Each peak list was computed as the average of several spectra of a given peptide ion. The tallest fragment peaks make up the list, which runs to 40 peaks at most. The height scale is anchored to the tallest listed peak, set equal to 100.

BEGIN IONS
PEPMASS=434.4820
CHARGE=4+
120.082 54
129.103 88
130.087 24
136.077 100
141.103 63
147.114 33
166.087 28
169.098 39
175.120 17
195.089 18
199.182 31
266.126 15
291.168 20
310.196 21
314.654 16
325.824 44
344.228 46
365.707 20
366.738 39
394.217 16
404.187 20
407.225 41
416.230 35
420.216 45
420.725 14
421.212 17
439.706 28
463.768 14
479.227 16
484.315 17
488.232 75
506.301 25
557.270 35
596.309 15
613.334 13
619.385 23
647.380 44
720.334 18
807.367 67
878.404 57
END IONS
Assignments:
- y1-H2O, 129.10
- y1-NH3, 130.09
- Y immonium, 136.08
- int(PA-CO), 141.10
- y1, 147.11
- int(PA), 169.10
- a2, 199.18
- y3, 291.17
- y9^3+, 325.82
- y7^2+, 404.19
- int(KEY), 421.21
- y8^2+, 439.71
- y9-H2O^2+, 479.23
- b4, 484.32
- y9^2+, 488.23
- y5, 557.27
- a5, 619.39
- b5, 647.38
- y6, 720.33
- y7, 807.37
- y8, 878.40
Leading candidate: LLKEYLPASYHEGSK 99%
Modified residues: none | Chemical formula: C80H123N19O24 | Explained intensity: 64% | Backbone bonds with an ion: 9 of 14 | Protein match: Bifunctional aldehyde-alcohol dehydrogenase AdhE (adhE, P0A9Q7) | Taxon: Escherichia coli | Stretches of unproven order: L1-E4, H11-E12, G13-S14

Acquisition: This one is from Escherichia coli. Fragmentation method: HCD.